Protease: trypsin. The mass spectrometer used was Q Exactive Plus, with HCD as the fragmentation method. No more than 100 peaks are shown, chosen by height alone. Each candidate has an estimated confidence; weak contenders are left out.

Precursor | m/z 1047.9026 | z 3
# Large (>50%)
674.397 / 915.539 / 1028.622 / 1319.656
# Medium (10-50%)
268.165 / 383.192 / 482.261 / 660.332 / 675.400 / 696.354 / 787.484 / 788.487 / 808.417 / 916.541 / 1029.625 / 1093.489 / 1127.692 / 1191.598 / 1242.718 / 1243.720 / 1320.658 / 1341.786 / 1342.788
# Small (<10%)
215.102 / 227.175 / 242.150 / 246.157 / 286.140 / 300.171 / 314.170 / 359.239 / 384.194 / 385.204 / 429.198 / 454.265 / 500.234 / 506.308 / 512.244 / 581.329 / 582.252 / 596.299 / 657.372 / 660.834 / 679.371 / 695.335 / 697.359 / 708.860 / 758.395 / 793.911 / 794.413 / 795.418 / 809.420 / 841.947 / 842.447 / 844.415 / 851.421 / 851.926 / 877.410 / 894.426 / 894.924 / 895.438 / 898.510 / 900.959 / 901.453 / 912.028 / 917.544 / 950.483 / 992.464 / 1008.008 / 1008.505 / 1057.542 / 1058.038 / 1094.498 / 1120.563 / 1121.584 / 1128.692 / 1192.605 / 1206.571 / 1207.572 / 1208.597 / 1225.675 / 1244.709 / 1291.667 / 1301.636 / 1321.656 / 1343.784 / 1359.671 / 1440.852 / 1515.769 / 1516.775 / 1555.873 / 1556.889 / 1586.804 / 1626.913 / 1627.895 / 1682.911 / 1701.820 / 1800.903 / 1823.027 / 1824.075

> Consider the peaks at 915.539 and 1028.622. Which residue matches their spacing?
The gap amounts to 113.083; the matching residue is leucine or isoleucine (L/I) at residue mass 113.084.

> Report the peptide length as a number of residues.
The peptide has 29 residues.

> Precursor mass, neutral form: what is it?
The value is 3140.686 Da, the product of (m/z − 1.00728) and 3.

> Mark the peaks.
y2 (246.157); y3 (359.239); y4 (506.308); y6 (674.397); y7 (787.484); y8 (915.539); y9 (1028.622); y10 (1127.692); y11 (1242.718); y12 (1341.786); y13 (1440.852); y14 (1555.873); y15 (1626.913); y17 (1823.027); y17 2+ (912.028); b2 (227.175); b6 (679.371); b7 (808.417); b10 (1120.563); b11 (1191.598); b11 2+ (596.299); b12 (1319.656); b12 2+ (660.332); b13 2+ (708.860); b14 (1515.769); b14 2+ (758.395); b15 (1586.804); b15 2+ (793.911); b16 (1701.820); b16 2+ (851.421); b17 (1800.903); b17 2+ (900.959); b18 2+ (950.483); b19 2+ (1008.008); b20 2+ (1057.542); y6-NH3 (657.372); y8-NH3 (898.510); y11-NH3 (1225.675); b12-H2O (1301.636); a12 (1291.667); int(DV) (215.102); int(IQ) (242.150); int(PVA) (268.165); int(VAD) (286.140); int(DVV) (314.170); int(PVAD) (383.192); int(VADV) (385.204); int(DVVD) (429.198); int(PVADV) (482.261); int(PSQAQ) (512.244); int(PVADVV) (581.329); int(PVAD) 13C (384.194); b12 2+ 13C (660.834); y6 13C (675.400); y7 13C (788.487); b15 2+ 13C (794.413); b7 13C (809.420); b16 2+ 13C (851.926); b17 2+ 13C (901.453); y8 13C (916.541); y8 13C2 (917.544); b19 2+ 13C (1008.505); y9 13C (1029.625); b20 2+ 13C (1058.038); y10 13C (1128.692); b11 13C (1192.605); y11 13C (1243.720); b12 13C (1320.658); b12 13C2 (1321.656); y12 13C (1342.788); y12 13C2 (1343.784); b14 13C (1516.775); y14 13C (1556.889)

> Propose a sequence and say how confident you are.
#1 IITDVHEPSQAQPVADVVDVIQLPAFLAR	almost certain

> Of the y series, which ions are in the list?
y2, y3, y4, y6, y7, y8, y9, y10, y11, y12, y13, y14, y15 and y17.

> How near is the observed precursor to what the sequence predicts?
-0.3 ppm, based on a calculated m/z of 1047.9029.

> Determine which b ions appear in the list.
b2, b6, b7, b10, b11, b12, b13, b14, b15, b16, b17, b18, b19 and b20.

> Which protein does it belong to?
2-dehydro-3-deoxyphosphooctonate aldolase (kdsA, Q8XDE7, Escherichia coli), residues 92 to 120.